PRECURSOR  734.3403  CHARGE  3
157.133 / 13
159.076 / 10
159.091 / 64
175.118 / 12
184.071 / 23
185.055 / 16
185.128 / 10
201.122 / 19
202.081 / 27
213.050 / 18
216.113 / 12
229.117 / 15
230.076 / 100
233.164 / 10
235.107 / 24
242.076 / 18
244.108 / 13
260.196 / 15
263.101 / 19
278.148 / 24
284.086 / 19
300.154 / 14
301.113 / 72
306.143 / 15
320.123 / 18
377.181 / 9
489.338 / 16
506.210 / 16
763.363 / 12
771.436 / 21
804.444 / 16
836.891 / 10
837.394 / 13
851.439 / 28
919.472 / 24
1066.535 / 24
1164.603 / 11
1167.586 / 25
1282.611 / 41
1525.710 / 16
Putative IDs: {"NDAIDFGWDTFDE[Carbamidomethyl]ETKLK": "unlikely", "NDAIDFGWDTFDEE[Carbamidomethyl]TKLK": "unlikely"}
Positional isomers that this scan does not fully resolve.
Observed mass: 2199.999 Da
Interpreted peaks, assuming the first:
  157.13 AI-28 internal
  159.09 Imm-W
  185.13 AI internal
  201.12 ID-28 internal
  202.08 a2
  213.05 b2-17
  216.11 GW-28 internal
  229.12 ID internal
  230.08 b2
  235.11 DF-28 internal
  244.11 GW internal
  260.20 y2
  263.10 DF internal
  284.09 b3-17
  300.15 DAI internal
  301.11 b3
  320.12 DFG internal
  489.34 y4
  763.36 y12(2+)
  804.44 y6
  836.89 y13(2+)
  837.39 y13(2+)+i
  919.47 y7
  1066.54 y8
  1167.59 y9
  1282.61 y10
  1525.71 y12

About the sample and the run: Sample species: Phaeodactylum tricornutum. The sample: material: cells. Protein cleavage by trypsin. Tandem mass spectra were obtained on Q Exactive Plus.